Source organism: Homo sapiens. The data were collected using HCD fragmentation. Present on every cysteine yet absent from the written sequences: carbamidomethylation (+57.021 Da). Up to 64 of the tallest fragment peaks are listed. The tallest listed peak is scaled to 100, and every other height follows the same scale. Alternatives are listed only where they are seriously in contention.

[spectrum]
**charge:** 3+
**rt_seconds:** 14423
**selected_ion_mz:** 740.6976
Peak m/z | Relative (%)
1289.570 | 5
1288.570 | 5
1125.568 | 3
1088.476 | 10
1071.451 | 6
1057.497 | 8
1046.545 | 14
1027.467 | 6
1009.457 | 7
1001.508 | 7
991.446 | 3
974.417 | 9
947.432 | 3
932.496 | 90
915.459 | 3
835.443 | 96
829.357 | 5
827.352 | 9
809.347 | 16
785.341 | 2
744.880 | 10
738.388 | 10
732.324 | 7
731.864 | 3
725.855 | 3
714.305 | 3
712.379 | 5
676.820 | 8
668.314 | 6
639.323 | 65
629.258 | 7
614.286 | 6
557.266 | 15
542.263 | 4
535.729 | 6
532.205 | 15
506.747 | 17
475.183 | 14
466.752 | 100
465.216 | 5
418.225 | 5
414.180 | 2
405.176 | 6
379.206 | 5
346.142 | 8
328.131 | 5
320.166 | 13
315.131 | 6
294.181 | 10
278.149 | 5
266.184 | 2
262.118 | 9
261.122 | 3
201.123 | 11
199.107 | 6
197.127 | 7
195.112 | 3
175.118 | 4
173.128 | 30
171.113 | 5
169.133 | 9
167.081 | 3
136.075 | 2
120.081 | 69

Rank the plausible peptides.
#1 SLPTM(+15.99)EGPPTFNPPVPYFGR (0.99)

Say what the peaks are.
120.081 -> Imm-F, 136.075 -> Imm-Y, 169.133 -> int PV-28, 171.113 -> int PT-28, 173.128 -> a2, 175.118 -> y1, 195.112 -> int PP, 197.127 -> int PV, 199.107 -> int PT, 201.123 -> b2, 261.122 -> int PY, 262.118 -> int FN, 294.181 -> int PPV, 320.166 -> y5^2, 328.131 -> int PTM(+15.99)-18, 346.142 -> int PTM(+15.99), 379.206 -> y3, 418.225 -> y7^2, 466.752 -> y8^2, 475.183 -> int PTM(+15.99)E, 532.205 -> int PTM(+15.99)EG, 542.263 -> y4, 557.266 -> int PPTFN, 629.258 -> int PTM(+15.99)EGP, 639.323 -> y5, 714.305 -> b7-18, 732.324 -> b7, 738.388 -> y6, 744.880 -> y13^2, 835.443 -> y7, 915.459 -> y8-17, 932.496 -> y8, 1009.457 -> b10-18, 1027.467 -> b10, 1046.545 -> y9, 1288.570 -> b12, 1289.570 -> b12+i